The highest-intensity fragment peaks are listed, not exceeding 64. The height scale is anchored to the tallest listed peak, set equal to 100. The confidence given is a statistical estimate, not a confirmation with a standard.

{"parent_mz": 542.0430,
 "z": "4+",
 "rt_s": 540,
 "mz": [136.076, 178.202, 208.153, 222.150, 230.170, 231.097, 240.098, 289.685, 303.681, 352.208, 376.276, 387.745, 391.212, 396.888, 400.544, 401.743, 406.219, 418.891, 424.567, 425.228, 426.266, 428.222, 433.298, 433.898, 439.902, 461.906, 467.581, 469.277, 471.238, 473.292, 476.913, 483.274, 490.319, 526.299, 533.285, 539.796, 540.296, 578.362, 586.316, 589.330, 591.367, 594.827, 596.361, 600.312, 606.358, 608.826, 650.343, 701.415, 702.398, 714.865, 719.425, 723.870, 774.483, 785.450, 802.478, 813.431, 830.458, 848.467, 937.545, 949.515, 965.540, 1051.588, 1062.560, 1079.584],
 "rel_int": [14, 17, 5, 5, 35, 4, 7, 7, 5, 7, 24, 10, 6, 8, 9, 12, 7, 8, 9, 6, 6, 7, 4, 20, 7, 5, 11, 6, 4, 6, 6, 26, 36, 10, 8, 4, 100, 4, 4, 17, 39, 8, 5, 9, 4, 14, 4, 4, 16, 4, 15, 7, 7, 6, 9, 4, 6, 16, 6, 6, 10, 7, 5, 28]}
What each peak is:
376.276 y(1) +K(+229.16)
490.319 y(2) +N
591.367 y(3) +T
719.425 y(4) +Q
848.467 y(5) +E
949.515 y(6) +T
222.150 b(2)^2 +(+229.16)-RG
606.358 b(3) +Y
303.681 b(3)^2
352.208 b(4)^2 +P
802.478 b(5) +V
401.743 b(5)^2
965.540 b(6) +Y
483.274 b(6)^2
1079.584 b(7) +N
540.296 b(7)^2
608.826 b(8)^2 +H
406.219 b(8)^3
439.902 b(9)^3 +T
723.870 b(10)^2 +E
473.292 y(2)-NH3
701.415 y(4)-H2O
702.398 y(4)-NH3
830.458 y(5)-H2O
426.266 b(2)-NH3
589.330 b(3)-NH3
785.450 b(5)-NH3
1062.560 b(7)-NH3
600.312 b(8)-NH3^2
650.343 b(9)-H2O^2
714.865 b(10)-H2O^2
578.362 a(3)
774.483 a(5)
937.545 a(6)
1051.588 a(7)
231.097 TE internal
136.076 imm Y
230.170 intact tag
Best match: (+229.16)-RGYPVYNHTEQTNK(+229.16)
Posterior probability: 99%
Chemical formula: C90[13C]8H151N25[15N]2O28 | Calculated mass: 2164.1431 Da | Organism: Mus musculus | Precursor neutral mass: 2164.143 Da

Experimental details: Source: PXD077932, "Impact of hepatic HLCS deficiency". Organism: Mus musculus. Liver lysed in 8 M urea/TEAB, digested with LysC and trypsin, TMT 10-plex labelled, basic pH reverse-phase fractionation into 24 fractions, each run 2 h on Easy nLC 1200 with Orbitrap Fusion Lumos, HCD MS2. Sample details: run type: fraction series; material: liver; genotype: Hlcs floxed; time: 24 h fasted; tmt mix: eGFP-injected control and iCre-injected Hlcs liver knockout; fraction: 1. The proteins underwent trypsin digestion. Tandem mass spectra were obtained on Orbitrap Fusion Lumos by means of HCD fragmentation.